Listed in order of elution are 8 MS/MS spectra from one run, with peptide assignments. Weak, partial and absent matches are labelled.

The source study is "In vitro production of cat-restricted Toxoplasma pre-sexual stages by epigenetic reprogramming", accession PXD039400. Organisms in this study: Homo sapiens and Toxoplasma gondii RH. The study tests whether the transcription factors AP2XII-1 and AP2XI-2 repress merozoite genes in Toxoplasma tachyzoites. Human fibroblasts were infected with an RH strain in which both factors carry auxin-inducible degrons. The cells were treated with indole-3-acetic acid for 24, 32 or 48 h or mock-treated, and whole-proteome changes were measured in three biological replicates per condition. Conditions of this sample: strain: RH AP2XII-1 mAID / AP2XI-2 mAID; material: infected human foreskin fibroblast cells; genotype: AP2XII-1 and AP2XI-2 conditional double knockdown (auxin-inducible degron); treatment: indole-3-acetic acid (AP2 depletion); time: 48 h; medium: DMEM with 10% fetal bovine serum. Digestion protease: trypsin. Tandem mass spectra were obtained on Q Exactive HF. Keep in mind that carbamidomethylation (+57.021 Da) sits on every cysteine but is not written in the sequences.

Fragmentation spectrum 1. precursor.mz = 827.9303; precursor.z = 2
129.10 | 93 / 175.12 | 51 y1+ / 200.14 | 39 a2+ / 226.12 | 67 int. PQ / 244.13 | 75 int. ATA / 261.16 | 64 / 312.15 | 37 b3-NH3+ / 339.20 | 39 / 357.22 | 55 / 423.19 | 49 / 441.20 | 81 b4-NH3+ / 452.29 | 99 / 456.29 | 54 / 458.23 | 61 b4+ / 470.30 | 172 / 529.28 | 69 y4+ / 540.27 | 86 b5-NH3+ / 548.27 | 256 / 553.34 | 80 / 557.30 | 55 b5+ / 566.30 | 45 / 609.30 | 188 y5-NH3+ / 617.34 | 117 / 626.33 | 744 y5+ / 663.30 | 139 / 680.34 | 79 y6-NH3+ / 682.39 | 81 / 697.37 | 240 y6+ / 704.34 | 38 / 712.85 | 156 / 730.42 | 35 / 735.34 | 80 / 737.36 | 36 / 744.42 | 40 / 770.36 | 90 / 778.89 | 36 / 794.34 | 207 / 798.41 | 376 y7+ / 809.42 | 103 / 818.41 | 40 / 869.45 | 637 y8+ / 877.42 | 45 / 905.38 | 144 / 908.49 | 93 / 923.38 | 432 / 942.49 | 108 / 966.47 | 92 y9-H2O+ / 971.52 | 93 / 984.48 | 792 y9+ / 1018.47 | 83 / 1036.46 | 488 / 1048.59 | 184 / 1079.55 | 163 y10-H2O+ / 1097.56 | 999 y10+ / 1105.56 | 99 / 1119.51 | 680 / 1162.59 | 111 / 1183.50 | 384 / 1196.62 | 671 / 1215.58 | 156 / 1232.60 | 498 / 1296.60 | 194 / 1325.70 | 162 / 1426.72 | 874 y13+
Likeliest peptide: QVTEVLDATAPPQER as its M+1 isotope
ID confidence: 99%
Could also be: none
Formula: C70H116N20O26 | Precursor neutral mass: 1653.846 Da (M+1 peak) | Residues whose order the peaks leave open: Q1-V2, T3-E4, P12-E14

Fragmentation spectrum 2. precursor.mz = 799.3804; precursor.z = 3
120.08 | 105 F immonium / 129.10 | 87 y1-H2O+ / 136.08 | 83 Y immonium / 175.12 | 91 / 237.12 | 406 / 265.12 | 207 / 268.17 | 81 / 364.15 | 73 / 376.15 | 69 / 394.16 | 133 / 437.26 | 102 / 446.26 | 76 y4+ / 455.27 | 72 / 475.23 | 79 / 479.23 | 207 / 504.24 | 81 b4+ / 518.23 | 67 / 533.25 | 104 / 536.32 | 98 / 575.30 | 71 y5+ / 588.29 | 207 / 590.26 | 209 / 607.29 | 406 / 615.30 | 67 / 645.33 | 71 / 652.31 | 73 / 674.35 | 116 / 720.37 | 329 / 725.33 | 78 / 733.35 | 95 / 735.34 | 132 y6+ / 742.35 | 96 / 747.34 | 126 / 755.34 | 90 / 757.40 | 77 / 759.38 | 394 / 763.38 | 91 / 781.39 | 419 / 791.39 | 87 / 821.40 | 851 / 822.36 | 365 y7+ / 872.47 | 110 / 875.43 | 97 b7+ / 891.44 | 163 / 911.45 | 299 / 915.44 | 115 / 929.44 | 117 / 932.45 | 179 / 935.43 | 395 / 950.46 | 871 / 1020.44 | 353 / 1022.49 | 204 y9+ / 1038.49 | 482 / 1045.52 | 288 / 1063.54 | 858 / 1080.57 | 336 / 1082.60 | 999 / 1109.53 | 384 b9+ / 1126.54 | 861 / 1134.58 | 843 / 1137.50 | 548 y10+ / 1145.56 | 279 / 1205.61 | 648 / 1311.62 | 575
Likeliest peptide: KPYDKNESFFDSISCEALDK as its M+3 isotope
ID confidence: 90%
Could also be: none
Formula: C105H157N25O37S | Precursor neutral mass: 2395.119 Da (M+3 peak) | Residues whose order the peaks leave open: K1-D4, K5-E7, S8-F9, S12-I13, A17-K20

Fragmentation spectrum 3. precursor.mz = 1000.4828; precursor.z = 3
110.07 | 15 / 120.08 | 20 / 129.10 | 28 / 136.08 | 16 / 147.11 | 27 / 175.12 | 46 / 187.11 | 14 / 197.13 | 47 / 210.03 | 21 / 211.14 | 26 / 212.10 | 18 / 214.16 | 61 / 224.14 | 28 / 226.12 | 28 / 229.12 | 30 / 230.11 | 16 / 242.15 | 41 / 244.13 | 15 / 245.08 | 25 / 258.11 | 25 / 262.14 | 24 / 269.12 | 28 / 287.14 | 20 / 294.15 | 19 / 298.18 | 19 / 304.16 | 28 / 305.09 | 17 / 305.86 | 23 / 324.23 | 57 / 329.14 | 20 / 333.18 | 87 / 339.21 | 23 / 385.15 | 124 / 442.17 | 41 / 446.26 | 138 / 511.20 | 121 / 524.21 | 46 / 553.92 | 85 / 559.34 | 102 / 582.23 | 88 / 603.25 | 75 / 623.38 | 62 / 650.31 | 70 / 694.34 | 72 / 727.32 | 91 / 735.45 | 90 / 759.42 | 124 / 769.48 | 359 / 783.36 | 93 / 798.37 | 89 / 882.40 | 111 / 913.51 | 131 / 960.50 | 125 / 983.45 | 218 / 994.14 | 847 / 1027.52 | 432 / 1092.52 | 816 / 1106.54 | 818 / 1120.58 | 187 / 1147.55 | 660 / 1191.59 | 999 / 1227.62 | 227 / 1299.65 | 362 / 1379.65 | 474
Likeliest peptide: none found
Precursor neutral mass: 2998.427 Da

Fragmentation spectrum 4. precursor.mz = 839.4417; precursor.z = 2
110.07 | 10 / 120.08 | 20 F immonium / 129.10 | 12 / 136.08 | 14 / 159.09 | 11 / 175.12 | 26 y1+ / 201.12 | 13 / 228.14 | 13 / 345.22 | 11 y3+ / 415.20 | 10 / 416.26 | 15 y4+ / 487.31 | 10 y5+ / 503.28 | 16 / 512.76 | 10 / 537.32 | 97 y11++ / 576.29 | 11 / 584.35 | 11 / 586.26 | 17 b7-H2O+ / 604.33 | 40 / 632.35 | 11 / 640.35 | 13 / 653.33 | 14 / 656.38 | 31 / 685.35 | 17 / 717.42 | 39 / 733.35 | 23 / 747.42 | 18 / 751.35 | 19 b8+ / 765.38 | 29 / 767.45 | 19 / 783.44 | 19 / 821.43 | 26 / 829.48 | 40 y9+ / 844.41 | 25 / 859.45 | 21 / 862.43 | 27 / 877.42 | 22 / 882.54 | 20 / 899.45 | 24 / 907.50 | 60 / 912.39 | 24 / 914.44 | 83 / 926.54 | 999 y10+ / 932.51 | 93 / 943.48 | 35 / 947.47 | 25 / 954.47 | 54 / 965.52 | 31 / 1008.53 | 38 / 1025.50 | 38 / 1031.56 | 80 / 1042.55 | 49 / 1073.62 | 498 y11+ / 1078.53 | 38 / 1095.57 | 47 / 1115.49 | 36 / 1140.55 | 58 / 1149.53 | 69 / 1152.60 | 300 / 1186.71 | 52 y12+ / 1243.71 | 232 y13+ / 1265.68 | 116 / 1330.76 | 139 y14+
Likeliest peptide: GSMASGLFPAGTIAAGLR as its M+1 isotope
ID confidence: 99%
Could also be: none
Formula: C73H121N21O22S | Precursor neutral mass: 1676.869 Da (M+1 peak) | Residues whose order the peaks leave open: G1-A4, A10-I13, G16-L17

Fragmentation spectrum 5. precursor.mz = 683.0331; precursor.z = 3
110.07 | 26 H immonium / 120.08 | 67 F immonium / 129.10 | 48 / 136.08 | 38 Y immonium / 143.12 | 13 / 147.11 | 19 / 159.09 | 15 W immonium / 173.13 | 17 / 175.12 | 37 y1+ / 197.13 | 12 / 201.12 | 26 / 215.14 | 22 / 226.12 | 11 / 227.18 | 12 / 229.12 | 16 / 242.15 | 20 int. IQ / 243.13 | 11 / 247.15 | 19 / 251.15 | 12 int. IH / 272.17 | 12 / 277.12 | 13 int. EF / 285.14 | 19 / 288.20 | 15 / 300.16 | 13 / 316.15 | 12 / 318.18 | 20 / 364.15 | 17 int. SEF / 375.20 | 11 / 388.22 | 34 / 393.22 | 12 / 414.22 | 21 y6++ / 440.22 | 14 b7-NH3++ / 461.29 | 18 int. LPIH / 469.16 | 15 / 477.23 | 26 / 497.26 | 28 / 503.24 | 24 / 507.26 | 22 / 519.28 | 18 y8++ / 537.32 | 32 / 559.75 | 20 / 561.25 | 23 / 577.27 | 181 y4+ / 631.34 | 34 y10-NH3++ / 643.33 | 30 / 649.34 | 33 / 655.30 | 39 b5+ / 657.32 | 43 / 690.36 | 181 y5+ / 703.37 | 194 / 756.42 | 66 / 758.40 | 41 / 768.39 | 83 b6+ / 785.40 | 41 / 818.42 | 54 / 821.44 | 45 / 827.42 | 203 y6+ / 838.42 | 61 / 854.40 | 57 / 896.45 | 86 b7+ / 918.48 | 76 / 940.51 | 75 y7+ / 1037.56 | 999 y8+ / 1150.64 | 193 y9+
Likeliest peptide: KYSEFIQLPIHIWSER as its M+1 isotope
ID confidence: 99%
Could also be: none
Formula: C97H144N24O25 | Precursor neutral mass: 2046.077 Da (M+1 peak) | Residues whose order the peaks leave open: K1-F5, W13-E15

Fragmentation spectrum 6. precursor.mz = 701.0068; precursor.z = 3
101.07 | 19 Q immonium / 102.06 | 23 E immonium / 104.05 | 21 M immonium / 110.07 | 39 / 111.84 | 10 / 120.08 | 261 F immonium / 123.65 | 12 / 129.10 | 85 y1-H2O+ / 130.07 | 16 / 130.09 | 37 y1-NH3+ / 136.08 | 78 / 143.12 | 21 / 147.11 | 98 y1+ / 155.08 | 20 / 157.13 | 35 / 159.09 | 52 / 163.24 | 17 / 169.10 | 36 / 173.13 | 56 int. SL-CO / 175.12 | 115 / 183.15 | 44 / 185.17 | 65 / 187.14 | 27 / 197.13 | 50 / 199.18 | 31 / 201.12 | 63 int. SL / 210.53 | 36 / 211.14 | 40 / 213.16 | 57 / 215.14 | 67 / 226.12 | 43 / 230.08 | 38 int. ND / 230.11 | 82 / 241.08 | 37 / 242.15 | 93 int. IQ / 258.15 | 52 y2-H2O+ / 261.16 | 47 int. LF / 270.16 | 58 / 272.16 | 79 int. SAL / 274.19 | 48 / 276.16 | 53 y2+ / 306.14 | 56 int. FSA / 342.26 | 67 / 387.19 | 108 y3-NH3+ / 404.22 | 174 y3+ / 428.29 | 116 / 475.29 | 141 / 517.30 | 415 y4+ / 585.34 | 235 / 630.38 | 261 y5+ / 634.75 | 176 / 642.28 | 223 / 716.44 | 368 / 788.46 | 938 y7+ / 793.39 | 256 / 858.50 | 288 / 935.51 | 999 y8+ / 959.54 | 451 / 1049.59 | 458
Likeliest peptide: MNDSLMSADSLFSALIQEK as its M+1 isotope
ID confidence: 85%
Could also be: none
Formula: C89H146N22O32S2 | Precursor neutral mass: 2099.999 Da (M+1 peak) | Residues whose order the peaks leave open: M1-L11, S13-A14

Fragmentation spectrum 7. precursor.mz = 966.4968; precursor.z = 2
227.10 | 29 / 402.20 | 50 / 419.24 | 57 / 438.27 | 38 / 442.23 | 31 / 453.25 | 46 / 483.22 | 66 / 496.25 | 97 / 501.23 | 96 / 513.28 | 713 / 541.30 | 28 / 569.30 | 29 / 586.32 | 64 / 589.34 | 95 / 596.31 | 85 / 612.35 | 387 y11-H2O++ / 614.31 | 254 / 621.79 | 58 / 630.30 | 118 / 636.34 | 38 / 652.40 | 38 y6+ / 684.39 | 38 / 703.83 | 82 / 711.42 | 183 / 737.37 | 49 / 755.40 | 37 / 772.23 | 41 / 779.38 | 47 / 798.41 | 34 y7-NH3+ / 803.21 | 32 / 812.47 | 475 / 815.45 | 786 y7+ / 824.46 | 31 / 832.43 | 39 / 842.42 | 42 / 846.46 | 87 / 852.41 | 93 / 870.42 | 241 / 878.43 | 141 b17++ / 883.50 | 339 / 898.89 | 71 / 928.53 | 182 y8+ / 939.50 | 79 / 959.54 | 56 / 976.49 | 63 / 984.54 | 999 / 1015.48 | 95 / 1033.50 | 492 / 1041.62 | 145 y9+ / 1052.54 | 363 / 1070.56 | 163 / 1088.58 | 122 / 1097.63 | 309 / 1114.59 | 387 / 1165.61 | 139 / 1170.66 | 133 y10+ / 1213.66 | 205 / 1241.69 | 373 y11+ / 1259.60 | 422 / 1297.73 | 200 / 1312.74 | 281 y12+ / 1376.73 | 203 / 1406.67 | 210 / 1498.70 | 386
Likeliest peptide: SAMAEQAAELLYGLVHAR as its M+2 isotope
ID confidence: 50%
Could also be: SAMAEQ(deam)AAELLYGLVHAR as its M+1 isotope, probability 5%
The extra dalton could be deamidation or an isotope peak.
Precursor neutral mass: 1930.979 Da (M+2 peak)

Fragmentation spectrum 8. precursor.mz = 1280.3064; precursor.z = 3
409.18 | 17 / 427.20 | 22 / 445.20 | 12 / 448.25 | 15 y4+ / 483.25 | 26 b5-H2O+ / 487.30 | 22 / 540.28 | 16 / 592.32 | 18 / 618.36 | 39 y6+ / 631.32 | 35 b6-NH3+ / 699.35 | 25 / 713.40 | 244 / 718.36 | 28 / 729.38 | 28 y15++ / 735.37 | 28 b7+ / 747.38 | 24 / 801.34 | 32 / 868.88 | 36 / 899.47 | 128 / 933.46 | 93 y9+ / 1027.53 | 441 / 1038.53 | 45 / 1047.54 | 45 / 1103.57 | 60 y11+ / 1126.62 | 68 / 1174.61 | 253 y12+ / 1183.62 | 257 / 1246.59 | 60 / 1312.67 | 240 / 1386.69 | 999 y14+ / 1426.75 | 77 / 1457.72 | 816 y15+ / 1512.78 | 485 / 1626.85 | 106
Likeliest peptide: QTATVFSPAAGLEFTCGLESLTVAPDAGLGEEGLSSVR as its M+1 isotope
ID confidence: 60%
Could also be: none
Precursor neutral mass: 3837.897 Da (M+1 peak)